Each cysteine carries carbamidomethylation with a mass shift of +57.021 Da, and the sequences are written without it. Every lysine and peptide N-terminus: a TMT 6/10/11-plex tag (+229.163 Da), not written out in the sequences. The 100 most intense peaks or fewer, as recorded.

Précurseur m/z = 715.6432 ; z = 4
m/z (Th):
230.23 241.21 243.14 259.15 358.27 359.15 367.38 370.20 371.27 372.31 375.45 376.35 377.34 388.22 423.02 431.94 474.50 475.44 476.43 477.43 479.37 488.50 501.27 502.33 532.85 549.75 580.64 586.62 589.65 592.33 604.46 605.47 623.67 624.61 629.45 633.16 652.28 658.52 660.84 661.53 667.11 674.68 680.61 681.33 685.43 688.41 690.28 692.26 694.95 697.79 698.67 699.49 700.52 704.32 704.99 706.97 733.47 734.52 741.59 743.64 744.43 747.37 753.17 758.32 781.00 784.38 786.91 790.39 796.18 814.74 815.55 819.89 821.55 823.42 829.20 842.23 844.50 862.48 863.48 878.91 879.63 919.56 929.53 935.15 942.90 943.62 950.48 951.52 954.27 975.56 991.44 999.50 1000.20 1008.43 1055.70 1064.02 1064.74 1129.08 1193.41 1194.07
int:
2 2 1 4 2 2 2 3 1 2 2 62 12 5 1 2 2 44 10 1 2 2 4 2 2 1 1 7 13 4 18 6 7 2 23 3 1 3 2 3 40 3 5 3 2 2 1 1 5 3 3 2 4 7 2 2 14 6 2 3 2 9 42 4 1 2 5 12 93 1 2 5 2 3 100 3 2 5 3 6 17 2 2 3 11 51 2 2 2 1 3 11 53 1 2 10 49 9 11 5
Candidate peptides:
1. LTTLYENLSIHNQQLEEEVK (prob. 99%)
Chemical formula: C121[13C]8H209N29[15N]2O41 | Calculated monoisotopic mass: 2858.5431 Da | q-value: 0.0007 | Protein match: Serine/threonine-protein kinase MRCK alpha (CDC42BPA, Q5VT25) | Position in protein: 786-805 | Protein's organism: Homo sapiens
Assignments:
y(1)	376.35
y(2)	475.44
y(3)	604.46
y(4)	733.47
y(5)	862.48
y(12)++	842.23
b(4)	658.52
b(5)	821.55
b(8)++	589.65
b(14)++	942.90
b(15)++	999.50
b(16)++	1064.02
b(17)++	1129.08
b(18)++	1193.41
y(1) M+1	377.34
y(2) M+1	476.43
y(3) M+1	605.47
y(4) M+1	734.52
y(5) M+1	863.48

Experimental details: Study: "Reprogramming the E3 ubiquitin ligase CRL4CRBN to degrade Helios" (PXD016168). Species sampled: Homo sapiens. Recorded for this sample: run type: fraction series; strain: Jurkat; material: cells; health: T-cell acute lymphoblastic leukemia cell line; time: 4 hours; tmt channels: vehicle (DMSO) x3, ALV1 1 µM, ALV2 1 µM; fraction: 5. The peptides result from digestion with trypsin. Note that the data were acquired on Orbitrap Fusion Lumos with CID fragmentation. Low-resolution MS/MS; allow 0.5 m/z on fragment masses.